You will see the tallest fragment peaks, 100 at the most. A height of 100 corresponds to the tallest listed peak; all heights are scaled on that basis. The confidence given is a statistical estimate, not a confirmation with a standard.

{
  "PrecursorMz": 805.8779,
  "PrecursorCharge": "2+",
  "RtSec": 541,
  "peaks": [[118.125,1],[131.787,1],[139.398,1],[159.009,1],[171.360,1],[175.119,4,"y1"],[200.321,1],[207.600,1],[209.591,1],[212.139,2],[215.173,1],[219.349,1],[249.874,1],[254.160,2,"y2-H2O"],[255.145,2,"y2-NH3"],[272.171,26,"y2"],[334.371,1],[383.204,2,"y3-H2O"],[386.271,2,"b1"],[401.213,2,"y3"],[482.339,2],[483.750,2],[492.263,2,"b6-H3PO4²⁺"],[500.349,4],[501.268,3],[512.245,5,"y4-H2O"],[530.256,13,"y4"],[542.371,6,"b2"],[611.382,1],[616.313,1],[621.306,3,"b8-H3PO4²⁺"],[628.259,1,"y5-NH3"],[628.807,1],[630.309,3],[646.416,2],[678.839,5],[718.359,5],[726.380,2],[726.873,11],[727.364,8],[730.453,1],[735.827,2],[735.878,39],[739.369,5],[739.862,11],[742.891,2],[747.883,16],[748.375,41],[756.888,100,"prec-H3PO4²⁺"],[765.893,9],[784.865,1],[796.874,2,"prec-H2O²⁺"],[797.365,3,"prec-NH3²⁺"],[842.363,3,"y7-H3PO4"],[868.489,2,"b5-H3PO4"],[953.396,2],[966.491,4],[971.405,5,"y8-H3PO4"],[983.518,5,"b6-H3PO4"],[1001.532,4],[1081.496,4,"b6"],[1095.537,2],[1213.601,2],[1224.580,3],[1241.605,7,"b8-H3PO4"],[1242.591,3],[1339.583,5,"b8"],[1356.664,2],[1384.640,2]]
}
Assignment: (tmt)-RRES(ph)QDEEPR
Match probability: 99%
Modified residues: a TMT 6/10/11-plex tag on the N-terminus and phosphorylation on S4
Calculated mass: 1609.7413 Da
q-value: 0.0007
Precursor neutral mass: 1609.741 Da
Stretches of unproven order: E3-D6

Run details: Organism(s): Mus musculus. Tissue proteins extracted, trypsin digested, TMT 10-plex labeled and pooled; acetyl-lysine immunoaffinity enrichment, then TiO2 phosphopeptide enrichment of flow-through; 2D nanoLC-MS/MS on Dionex UltiMate 3000 with Orbitrap Fusion Lumos, MS2 quantification. Experimental condition: strain: C57BL/6J; material: quadriceps muscle; extract: TiO2 phosphopeptide enrichment (acetyl-lysine flow-through); sex: female; mixed groups: young, aged, aged + Corylin, pooled reference. Proteins were proteolysed with trypsin. The experiment used Orbitrap Fusion Lumos as its mass spectrometer.